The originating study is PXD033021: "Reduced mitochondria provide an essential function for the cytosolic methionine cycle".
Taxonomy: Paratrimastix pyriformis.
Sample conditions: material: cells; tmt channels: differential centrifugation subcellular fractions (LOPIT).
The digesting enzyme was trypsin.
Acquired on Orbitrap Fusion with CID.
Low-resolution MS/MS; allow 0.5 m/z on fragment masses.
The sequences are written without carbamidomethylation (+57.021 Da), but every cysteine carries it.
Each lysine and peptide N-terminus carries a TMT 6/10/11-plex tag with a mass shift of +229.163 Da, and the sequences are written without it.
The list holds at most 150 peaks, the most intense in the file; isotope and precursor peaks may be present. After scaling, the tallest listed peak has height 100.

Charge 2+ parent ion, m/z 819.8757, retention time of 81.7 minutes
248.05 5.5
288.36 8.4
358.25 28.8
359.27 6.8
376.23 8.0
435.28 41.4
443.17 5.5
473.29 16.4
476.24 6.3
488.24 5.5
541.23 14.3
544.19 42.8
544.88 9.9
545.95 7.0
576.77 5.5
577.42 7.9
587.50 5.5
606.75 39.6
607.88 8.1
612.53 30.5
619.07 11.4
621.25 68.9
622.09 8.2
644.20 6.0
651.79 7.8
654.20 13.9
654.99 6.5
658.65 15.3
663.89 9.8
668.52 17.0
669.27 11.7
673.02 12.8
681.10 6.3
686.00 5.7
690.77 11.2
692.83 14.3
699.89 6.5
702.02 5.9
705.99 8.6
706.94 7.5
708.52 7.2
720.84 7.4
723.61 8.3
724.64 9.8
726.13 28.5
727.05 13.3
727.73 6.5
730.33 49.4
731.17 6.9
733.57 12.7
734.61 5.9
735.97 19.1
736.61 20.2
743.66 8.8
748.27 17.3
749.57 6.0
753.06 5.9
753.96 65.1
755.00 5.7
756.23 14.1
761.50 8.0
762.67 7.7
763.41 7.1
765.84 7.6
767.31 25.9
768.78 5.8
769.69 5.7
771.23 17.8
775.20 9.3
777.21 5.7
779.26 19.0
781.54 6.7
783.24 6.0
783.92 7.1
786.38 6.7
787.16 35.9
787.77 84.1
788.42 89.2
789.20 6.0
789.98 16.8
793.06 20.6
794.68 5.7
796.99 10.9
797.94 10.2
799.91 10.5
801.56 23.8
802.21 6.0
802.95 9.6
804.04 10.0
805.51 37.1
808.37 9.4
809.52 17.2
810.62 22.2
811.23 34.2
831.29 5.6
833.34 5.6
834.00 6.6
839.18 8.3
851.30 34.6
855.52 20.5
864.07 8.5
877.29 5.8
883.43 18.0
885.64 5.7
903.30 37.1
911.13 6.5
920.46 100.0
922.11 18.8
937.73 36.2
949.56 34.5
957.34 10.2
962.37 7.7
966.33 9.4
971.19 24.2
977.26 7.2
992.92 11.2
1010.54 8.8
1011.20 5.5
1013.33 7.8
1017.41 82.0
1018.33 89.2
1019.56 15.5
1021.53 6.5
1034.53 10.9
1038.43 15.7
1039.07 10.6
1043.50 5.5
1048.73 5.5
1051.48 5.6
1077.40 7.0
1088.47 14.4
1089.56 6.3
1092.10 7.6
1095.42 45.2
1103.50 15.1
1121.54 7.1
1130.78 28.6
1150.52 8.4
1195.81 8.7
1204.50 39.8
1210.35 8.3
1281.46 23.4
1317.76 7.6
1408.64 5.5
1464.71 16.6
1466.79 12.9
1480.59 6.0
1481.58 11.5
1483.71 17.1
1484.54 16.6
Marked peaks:
- b7, 1018.33
- b5, 788.42
- y5, 621.25
- y9, 1095.42
- b3, 544.19
- y3, 435.28
- b9, 1204.50
- b6, 903.30
- y7, 851.30
- parent-H2O(2+), 811.23
- b1, 358.25
- y11, 1281.46
- b5-NH3, 771.23
- b11, 1464.71
- y8, 966.33
- y10, 1210.35
- y5 iso1, 622.09
- y9-H2O, 1077.40
- b1 iso1, 359.27
- y7-H2O, 833.34
Possible identities:
- QADEDDDADLFR | 99%
PTMs: only the fixed ones
Calculated monoisotopic mass: 1637.7372 Da
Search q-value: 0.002
Protein's organism: Paratrimastix pyriformis
Residues whose order the peaks leave open: A8-D9, L10-F11